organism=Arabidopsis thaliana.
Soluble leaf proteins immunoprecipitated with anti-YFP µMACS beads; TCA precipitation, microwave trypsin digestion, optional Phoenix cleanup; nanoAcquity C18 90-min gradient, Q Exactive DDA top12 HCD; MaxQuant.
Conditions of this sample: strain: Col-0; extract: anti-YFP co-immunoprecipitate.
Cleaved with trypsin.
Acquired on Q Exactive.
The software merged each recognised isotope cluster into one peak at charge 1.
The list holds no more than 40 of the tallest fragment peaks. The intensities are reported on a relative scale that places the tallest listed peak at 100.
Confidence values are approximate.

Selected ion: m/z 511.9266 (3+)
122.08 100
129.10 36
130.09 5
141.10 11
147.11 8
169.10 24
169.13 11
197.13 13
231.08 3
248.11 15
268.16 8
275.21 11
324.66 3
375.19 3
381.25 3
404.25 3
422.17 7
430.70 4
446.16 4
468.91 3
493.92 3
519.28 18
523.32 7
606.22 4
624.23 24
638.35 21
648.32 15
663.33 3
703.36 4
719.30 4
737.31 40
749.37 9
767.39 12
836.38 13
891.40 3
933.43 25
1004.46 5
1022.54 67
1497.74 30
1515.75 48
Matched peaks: 147.11 y1 +K | 275.21 y2 +K | 404.25 y3 +E | 519.28 y4 +D | 648.32 y5 +E | 324.66 y5 2+ | 749.37 y6 +T | 375.19 y6 2+ | 468.91 y12 3+ | 129.10 y1-H2O | 130.09 y1-NH3 | 430.70 y7-H2O 2+ | 523.32 b5-H2O | 638.35 b6-H2O | 767.39 b7-H2O
Best hit: EGLKLDETEDEKK
Certainty: 99%
Mods: none
Precursor mass error: +0.6 ppm
Matched intensity: 25%